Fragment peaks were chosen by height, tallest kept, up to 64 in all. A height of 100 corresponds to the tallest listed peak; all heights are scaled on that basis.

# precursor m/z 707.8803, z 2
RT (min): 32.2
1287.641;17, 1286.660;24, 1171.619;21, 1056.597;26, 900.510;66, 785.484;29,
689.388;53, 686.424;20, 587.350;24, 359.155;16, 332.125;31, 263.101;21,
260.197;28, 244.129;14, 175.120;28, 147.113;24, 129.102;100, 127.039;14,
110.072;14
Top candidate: KDDGVDVVLVAER [0.99]
PTMs: none
Elemental formula: C60H103N17O22
Explained intensity: 47%
Backbone bonds with an ion: 8 of 12
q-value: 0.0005
Source protein: Catalase B (catB, Q92405)
Specificity: one end was not made by the enzyme
Ion assignments:
mz,ion
175.120,y1 +R
587.350,y5
686.424,y6 +V
785.484,y7 +V
900.510,y8 +D
1056.597,y10 +GV
1171.619,y11 +D
1286.660,y12 +D
244.129,b2 +KD
359.155,b3 +D

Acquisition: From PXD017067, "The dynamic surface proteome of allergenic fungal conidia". Digested with trypsin. Instrument for these spectra: Q Exactive.